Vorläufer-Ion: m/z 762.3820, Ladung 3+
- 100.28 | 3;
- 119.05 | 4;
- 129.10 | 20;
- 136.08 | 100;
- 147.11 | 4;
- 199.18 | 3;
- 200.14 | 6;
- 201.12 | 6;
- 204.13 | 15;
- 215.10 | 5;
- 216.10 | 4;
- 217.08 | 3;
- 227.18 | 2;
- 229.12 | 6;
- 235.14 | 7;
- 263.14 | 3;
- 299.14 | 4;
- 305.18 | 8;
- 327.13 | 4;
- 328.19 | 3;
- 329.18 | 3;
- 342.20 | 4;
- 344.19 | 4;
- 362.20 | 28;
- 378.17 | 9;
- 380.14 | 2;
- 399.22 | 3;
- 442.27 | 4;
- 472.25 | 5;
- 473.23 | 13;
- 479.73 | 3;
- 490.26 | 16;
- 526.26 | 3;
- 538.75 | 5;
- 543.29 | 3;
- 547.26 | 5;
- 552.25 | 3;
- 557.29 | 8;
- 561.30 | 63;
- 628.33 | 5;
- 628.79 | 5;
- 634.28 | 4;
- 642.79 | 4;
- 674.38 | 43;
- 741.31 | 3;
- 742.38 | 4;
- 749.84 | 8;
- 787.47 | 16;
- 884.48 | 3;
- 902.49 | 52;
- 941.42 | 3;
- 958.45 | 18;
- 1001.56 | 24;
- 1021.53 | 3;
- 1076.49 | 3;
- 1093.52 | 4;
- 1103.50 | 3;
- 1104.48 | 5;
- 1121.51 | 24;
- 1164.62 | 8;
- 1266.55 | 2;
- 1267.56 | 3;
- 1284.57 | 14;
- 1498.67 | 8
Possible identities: {"AKELDANTDYYVDLLAQGTGK": "firm"}
Modified residues: none
Error: +0.8 ppm
Order taken from the database: A1-K2, T8-D9
Marked peaks: y1-H2O 129.10, immonium Y 136.08, y1 147.11, internal-LL-CO 199.18, b2 200.14, internal-LD-CO 201.12, y2 204.13, internal-VD 215.10, internal-NT 216.10, internal-TD 217.08, internal-LL 227.18, internal-LD 229.12, internal-YV-CO 235.14, internal-YV 263.14, internal-YY-CO 299.14, y3 305.18, internal-YY 327.13, internal-VDL 328.19, b3 329.18, internal-DLL 342.20, y4-H2O 344.19, y4 362.20, internal-YVD 378.17, internal-TDY 380.14, b4 442.27, y5-H2O 472.25, y5-NH3 473.23, b9^2 479.73, y5 490.26, y6-H2O 543.29, b10-H2O^2 552.25, b5 557.29, y6 561.30, b6 628.33, b11-NH3^2 634.28, b11^2 642.79, y7 674.38, b7 742.38, b13^2 749.84, y8 787.47, y9-H2O 884.48, y9 902.49, b9-NH3 941.42, b9 958.45, y10 1001.56, b10-H2O 1103.50, b10-NH3 1104.48, b10 1121.51, y11 1164.62, b11-H2O 1266.55, b11-NH3 1267.56, b11 1284.57, b13 1498.67

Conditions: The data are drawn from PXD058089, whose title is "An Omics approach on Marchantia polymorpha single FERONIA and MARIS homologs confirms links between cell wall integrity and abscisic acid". The sample was obtained from Marchantia polymorpha. Sample conditions: run type: fraction series; material: thallus with rhizoids; pooled conditions: Tak-1, Tak-2, Mpfer-1, Mpmri-1; extract: strong cation exchange fractionation; fraction: SCX fraction 6. Enzyme used for proteolysis: trypsin. These are HCD spectra acquired on Q Exactive Plus.